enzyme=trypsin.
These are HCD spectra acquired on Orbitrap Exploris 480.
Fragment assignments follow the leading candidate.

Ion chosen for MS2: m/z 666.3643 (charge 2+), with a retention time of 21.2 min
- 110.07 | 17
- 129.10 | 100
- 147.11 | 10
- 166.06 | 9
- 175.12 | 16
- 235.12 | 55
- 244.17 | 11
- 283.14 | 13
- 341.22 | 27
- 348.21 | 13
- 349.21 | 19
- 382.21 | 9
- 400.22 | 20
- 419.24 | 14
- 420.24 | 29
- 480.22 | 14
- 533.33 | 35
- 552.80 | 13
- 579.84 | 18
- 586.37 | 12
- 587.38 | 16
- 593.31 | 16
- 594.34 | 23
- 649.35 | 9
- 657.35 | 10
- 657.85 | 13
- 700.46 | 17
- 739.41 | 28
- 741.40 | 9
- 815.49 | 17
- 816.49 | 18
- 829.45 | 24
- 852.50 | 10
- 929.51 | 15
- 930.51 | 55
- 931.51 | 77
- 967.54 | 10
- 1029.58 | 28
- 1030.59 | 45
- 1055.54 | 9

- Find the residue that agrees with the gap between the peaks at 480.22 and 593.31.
  The spacing of 113.09 matches leucine or isoleucine (L/I), whose residue mass is 113.08.

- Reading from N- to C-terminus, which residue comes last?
  Lysine, K.

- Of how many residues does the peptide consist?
  The peptide is 12 residues long.

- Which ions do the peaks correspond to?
  110.07 H immonium, 129.10 y1-H2O, 147.11 y1, 244.17 y2, 341.22 y3, 480.22 b4, 552.80 y10^2, 593.31 b5, 657.35 parent-H2O^2, 657.85 parent-NH3^2, 739.41 y7, 852.50 y8, 967.54 y9

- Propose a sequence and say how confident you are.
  {"LNHDIPGPFPPK": "near certain, 99%"}